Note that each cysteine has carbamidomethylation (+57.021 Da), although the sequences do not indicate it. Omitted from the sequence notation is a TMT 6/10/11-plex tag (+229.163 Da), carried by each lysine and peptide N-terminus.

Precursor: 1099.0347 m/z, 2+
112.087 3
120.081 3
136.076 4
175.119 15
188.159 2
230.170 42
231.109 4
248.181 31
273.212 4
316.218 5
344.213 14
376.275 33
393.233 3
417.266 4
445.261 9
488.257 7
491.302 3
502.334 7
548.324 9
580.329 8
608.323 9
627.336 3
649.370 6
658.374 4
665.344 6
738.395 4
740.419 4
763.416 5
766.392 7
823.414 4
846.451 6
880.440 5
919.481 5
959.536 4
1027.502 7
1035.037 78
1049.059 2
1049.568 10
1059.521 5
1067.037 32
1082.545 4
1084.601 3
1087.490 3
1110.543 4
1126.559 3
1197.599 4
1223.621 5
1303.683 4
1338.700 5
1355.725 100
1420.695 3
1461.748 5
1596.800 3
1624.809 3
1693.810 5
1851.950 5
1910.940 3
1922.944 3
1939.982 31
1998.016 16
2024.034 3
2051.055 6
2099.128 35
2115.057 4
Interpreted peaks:
y1+ +K: 376.275
y2+ +D: 491.302
y3+ +G: 548.324
y4+ +T: 649.370
y5+ +N: 763.416
b1+ +N: 344.213
b2+ +T: 445.261
b3+ +Y: 608.323
b4+ +G: 665.344
b5+ +T: 766.392
b6+ +G: 823.414
b7+ +G: 880.440
b8+ +F: 1027.502
y6-CH4SO+: 846.451
y7-CH4SO+: 959.536
b9-CH4SO+: 1110.543
b10-CH4SO+: 1223.621
a1+: 316.218
a2+: 417.266
a3+: 580.329
a5+: 738.395
precursor-CH4SO++: 1067.037
immonium F: 120.081
immonium Y: 136.076
intact tag: 230.170
Interpretation: NTYGTGGFM[+15.9949]LM[+15.9949]NTGDK (prob. 99%)
Modifications: oxidation on M9 and oxidation on M11; Elemental formula: C88[13C]8H151N21[15N]2O31S2; Calculated monoisotopic mass: 2196.0597 Da; Share of listed intensity explained: 35%; Bond coverage: 13 of 15; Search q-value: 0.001; Protein: Glycerol kinase (glpK, P63741); Residues: 262-277; Taxon: Staphylococcus aureus; Residues the ladder does not order: M9-M11

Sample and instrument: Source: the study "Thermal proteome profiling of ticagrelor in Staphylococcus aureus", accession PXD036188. The sample was taken from Staphylococcus aureus. Experimental condition: tmt mix: ticagrelor doses and temperatures (2D thermal proteome profiling). Proteins were proteolysed with trypsin. The experiment used Q Exactive as its mass spectrometer.